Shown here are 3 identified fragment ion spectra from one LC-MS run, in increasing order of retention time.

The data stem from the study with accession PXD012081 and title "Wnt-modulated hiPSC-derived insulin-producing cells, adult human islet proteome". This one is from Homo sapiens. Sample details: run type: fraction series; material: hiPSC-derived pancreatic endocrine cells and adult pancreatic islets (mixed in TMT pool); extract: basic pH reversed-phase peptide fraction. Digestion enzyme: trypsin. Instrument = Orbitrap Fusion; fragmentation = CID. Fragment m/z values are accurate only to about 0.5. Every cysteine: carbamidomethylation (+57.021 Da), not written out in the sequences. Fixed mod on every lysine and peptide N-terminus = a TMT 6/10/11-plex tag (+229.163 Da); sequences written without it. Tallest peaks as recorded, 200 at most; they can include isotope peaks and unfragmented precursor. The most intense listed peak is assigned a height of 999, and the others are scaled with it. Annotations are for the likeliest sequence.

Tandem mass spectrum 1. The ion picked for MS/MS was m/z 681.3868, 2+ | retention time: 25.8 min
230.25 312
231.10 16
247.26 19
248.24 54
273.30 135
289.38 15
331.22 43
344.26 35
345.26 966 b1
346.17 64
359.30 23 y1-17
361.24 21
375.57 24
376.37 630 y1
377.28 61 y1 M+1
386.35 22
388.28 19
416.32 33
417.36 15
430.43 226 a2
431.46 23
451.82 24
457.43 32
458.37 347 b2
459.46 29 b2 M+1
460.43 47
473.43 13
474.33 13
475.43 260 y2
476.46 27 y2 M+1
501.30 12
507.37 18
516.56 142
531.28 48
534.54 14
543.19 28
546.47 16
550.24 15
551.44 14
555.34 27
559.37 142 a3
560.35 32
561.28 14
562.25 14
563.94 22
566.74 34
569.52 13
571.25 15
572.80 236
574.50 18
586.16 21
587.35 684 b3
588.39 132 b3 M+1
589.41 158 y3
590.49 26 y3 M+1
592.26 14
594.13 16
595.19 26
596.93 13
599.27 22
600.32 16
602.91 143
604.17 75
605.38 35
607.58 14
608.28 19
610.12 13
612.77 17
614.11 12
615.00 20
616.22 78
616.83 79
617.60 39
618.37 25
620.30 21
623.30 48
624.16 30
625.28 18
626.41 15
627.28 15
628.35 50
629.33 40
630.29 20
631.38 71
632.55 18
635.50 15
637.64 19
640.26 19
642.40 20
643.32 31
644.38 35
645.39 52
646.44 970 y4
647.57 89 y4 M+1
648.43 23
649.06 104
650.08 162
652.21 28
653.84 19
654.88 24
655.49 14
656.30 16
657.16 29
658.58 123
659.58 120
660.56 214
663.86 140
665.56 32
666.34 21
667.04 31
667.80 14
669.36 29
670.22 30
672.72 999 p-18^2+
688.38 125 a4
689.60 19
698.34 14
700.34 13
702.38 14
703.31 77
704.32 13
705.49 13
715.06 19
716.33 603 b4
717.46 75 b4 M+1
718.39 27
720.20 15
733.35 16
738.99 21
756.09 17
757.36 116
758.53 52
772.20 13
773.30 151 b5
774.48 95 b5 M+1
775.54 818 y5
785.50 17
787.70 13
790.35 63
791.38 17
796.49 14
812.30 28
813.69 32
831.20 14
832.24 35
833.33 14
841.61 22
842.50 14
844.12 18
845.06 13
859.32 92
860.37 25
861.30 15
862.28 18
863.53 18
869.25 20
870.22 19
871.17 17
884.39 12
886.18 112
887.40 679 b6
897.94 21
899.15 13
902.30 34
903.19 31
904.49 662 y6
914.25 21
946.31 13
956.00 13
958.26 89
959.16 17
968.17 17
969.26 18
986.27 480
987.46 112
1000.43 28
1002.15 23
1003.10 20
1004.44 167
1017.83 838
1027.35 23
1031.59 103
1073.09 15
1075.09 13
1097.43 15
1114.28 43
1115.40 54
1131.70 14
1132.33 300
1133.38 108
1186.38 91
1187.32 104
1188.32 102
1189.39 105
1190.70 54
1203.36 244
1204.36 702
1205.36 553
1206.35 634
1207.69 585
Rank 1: DIEEGNVK
Match confidence: 99%
Mods: only the fixed ones | Cleavages seen: 7 of 7 | Protein match: Hephaestin (HEPH, Q9BQS7) | Residues the ladder does not order: none

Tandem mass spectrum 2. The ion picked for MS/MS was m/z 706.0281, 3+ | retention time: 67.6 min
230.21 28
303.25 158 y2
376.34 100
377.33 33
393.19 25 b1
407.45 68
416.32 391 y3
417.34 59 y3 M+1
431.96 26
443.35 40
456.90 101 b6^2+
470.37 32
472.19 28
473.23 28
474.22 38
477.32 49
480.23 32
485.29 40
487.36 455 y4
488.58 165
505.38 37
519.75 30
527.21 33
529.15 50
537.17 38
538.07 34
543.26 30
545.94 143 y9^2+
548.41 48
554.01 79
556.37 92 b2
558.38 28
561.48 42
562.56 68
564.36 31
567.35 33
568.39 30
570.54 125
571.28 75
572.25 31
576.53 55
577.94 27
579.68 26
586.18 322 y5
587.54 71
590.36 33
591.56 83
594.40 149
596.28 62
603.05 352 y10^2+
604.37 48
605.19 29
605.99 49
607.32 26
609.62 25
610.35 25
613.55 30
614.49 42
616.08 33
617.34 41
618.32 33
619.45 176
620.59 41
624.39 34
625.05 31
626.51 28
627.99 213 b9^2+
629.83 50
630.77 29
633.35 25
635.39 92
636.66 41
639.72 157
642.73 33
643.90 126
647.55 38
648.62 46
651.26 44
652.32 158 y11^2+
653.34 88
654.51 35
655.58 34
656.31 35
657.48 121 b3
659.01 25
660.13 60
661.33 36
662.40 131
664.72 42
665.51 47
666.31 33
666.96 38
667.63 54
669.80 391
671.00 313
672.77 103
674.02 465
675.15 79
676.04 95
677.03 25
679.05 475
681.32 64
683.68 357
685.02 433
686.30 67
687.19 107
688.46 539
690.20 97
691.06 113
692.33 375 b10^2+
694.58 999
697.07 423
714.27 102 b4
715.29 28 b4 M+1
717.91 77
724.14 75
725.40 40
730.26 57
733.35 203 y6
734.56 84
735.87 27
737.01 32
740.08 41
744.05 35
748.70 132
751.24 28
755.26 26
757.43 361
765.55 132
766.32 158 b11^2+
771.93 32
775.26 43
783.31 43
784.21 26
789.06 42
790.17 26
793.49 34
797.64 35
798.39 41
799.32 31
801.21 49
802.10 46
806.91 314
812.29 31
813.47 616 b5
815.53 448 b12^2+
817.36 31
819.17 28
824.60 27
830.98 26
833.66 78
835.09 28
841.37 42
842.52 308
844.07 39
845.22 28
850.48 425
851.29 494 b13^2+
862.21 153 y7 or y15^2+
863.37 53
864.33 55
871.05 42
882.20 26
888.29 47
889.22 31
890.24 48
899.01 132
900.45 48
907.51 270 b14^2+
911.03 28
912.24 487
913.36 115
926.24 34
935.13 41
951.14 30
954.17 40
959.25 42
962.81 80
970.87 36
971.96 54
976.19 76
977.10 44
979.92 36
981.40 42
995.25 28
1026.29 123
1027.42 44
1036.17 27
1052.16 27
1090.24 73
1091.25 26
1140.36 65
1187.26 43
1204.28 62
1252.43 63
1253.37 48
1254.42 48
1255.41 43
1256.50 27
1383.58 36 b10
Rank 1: YYTGVVNNNEM[Oxidation]VALQR
Match confidence: 99%
Mods: oxidation on M11 | Cleavages seen: 13 of 15 | Protein match: Helicase-like transcription factor (HLTF, Q14527) | Residues the ladder does not order: Q15-R16

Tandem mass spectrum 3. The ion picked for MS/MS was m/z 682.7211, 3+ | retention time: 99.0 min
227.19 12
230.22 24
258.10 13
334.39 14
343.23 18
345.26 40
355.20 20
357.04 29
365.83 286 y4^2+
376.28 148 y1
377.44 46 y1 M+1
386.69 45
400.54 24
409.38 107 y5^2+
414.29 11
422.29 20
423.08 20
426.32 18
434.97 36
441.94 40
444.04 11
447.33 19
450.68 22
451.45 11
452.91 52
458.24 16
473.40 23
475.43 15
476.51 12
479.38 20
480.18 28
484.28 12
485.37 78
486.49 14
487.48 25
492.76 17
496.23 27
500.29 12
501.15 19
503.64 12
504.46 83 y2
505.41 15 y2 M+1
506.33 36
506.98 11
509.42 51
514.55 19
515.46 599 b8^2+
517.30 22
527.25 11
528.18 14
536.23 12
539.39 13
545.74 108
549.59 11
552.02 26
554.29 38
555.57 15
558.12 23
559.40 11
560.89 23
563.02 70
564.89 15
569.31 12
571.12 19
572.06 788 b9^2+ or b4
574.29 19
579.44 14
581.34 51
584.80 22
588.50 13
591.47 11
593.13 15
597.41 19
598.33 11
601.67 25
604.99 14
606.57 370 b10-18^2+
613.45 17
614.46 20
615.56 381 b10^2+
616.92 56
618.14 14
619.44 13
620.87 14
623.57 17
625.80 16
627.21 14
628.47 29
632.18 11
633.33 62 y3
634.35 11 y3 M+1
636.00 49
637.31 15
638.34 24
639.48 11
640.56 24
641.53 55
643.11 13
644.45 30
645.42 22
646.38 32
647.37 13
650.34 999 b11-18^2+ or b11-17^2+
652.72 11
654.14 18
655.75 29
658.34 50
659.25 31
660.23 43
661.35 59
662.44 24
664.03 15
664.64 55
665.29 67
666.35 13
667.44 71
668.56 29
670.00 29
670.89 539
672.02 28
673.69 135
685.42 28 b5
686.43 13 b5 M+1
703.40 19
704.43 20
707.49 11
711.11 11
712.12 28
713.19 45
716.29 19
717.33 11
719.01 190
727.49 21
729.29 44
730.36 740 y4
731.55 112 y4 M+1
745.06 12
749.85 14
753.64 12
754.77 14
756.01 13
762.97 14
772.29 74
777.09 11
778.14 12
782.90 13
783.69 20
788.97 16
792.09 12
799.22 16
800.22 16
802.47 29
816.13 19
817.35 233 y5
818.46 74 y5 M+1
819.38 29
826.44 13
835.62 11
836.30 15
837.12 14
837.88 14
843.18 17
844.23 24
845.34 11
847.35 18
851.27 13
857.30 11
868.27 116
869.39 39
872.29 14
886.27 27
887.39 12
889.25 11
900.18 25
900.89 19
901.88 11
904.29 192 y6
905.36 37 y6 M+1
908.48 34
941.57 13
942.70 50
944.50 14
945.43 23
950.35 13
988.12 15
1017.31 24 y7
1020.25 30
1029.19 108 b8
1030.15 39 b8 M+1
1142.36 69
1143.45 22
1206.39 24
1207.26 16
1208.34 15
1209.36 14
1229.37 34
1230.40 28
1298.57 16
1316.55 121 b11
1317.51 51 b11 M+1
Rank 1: GVVSLSQELSSPEQK
Match confidence: 99%
Mods: only the fixed ones | Cleavages seen: 8 of 14 | Protein match: AP-4 complex subunit mu-1 (AP4M1, O00189) | Residues the ladder does not order: G1-L5, S6-E8